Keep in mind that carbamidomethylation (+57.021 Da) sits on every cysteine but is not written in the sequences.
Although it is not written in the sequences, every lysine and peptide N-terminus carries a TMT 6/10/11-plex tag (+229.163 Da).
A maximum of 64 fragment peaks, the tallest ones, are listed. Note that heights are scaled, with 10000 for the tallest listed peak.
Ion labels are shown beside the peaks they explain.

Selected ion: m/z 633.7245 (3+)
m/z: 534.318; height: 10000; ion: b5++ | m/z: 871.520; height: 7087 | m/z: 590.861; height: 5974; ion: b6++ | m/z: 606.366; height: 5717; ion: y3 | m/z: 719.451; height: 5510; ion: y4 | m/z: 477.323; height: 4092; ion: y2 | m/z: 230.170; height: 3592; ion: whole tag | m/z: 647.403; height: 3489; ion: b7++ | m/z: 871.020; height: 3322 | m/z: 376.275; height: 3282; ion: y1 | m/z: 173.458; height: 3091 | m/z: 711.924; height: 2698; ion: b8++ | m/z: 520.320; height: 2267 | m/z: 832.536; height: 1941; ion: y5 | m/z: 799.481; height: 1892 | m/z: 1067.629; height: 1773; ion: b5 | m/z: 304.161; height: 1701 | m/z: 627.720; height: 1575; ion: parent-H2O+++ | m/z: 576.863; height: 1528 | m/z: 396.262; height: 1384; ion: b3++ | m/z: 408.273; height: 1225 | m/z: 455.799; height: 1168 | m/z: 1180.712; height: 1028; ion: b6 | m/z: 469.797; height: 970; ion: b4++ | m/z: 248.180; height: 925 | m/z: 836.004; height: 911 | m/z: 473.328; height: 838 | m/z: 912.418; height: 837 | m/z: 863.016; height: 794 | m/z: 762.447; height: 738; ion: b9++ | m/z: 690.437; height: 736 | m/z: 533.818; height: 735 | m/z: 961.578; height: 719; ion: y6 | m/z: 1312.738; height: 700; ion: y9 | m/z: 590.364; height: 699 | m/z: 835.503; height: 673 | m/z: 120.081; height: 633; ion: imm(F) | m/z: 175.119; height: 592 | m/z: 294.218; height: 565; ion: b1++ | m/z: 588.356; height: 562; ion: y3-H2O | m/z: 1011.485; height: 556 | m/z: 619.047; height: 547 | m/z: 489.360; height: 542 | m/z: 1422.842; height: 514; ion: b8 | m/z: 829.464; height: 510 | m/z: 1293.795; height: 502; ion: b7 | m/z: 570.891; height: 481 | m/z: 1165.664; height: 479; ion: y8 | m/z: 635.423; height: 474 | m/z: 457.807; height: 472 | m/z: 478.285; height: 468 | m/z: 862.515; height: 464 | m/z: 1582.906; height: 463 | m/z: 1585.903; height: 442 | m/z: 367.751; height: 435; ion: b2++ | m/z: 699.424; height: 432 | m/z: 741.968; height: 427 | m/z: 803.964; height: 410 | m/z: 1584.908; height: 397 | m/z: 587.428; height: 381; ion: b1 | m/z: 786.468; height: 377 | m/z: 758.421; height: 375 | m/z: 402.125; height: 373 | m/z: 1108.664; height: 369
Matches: {"KFGFEIIETK": "very high"}
Modified residues: only the fixed ones | Formula: C82[13C]12H150N15[15N]3O22 | Theoretical neutral mass: 1898.1486 Da | Taxon: Homo sapiens | Order taken from the database: none

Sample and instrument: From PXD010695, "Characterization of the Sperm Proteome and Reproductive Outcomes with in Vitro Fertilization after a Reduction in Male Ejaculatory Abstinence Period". Species: Homo sapiens. Sample conditions: material: sperm from semen; clinical group: normal. The peptides come from proteins digested with trypsin. The mass spectrometer used was Orbitrap Fusion, with HCD as the fragmentation method.